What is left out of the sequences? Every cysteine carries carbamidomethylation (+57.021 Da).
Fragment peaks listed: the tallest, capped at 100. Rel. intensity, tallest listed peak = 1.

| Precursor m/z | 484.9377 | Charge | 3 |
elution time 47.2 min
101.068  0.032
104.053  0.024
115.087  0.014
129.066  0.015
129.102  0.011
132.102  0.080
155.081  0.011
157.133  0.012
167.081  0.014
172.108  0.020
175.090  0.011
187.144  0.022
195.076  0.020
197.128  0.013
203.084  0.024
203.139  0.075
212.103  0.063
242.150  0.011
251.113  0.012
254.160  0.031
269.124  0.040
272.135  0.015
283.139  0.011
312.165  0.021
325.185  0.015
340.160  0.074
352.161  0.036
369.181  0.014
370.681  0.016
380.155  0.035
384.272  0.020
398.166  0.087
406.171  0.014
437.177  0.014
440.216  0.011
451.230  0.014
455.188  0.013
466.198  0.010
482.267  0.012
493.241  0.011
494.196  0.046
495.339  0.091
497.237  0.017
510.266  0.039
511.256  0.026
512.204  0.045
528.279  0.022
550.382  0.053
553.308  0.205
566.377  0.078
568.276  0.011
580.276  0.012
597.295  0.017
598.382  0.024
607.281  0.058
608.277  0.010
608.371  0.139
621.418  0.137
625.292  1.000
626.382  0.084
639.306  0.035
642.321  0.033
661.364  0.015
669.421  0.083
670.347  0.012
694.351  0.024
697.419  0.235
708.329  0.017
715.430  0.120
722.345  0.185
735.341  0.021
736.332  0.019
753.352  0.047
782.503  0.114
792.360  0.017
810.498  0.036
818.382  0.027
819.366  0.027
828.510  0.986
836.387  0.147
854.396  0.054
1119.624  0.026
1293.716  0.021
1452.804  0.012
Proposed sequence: [Gln->pyro-Glu]-QLERDPRIKMAL (confidence 0.99)
PTMs: cyclisation to pyroglutamate on the N-terminus | Chemical formula: C63H109N19O18S | Calculated mass: 1451.7919 Da | Precursor mass error: -0.4 ppm | Intensity explained: 56% | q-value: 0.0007 | Protein: Neuroendocrine convertase 2 (Pcsk2, P21661) | Protein's organism: Mus musculus | Order not fixed by the main ion series: Q1-R4, R7-K9
Explained peaks: {"y1": 132.102, "y2": 203.139, "y7": 828.510, "b4": 510.266, "b5": 625.292, "b6": 722.345, "b9": 1119.624, "b4-NH3": 493.241, "b5-H2O": 607.281, "a2": 197.128, "a5": 597.295, "a6": 694.351, "p": 1452.804, "internal MA-CO": 175.090, "internal MA": 203.084, "internal PR": 254.160, "internal RD": 272.135, "internal PRIK": 495.339, "internal PRIKM": 626.382, "internal PRIKMA": 697.419, "immonium M": 104.053}

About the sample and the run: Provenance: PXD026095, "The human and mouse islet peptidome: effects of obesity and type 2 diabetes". The study covers Homo sapiens and Mus musculus. Proteolytic digestion was not part of the sample preparation. Mass spectrometer used: Q Exactive.